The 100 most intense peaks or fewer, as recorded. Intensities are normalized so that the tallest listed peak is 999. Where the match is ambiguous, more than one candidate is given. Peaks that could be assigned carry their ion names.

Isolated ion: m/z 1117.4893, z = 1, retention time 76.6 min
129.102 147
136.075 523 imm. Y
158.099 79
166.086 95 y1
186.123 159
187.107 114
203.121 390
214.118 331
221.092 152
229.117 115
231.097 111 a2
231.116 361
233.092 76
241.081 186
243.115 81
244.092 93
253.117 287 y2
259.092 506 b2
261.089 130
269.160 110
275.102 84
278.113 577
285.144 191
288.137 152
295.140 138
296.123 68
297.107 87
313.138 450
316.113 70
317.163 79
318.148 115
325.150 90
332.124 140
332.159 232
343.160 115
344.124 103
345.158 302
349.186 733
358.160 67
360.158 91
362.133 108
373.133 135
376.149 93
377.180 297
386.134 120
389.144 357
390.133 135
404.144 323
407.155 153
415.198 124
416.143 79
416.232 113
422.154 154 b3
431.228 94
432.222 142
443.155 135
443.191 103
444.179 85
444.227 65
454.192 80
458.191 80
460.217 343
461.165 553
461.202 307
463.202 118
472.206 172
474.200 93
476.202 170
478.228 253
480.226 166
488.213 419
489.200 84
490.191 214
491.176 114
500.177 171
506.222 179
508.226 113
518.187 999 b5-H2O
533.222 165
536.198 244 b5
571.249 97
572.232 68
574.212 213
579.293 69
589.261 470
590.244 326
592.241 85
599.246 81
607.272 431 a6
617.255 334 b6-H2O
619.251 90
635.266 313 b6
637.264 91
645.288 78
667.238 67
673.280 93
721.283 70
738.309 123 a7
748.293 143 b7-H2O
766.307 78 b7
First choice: EEYGGVMVSF (confident)
Molecular formula: C50H72N10O17S | Error: +2.0 ppm | Explained intensity: 23% | Bond coverage: 7 of 9 | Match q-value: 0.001 | From protein: Vigilin (HDLBP, Q00341) | Residues: 828-837 | Precursor neutral mass: 1116.482 Da

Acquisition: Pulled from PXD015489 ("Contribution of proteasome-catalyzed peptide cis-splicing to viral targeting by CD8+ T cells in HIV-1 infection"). The material is from Homo sapiens. The study asks whether proteasome-catalyzed peptide cis-splicing generates HLA class I-bound HIV-1 epitopes on infected cells. HLA-I peptides were immunoprecipitated from HIV-1-infected and uninfected human cell lines (C8166 T cells and CD4.221 single HLA allele transfectants) and sequenced de novo by LC-MS/MS to find spliced viral peptides. Recorded for this sample: strain: C8166; material: T cell line cells; treatment: uninfected; extract: HLA class I-bound peptides (W6/32 immunoprecipitation). The peptides were analyzed without enzymatic digestion. Measurements were performed with Orbitrap Fusion Lumos as the instrument.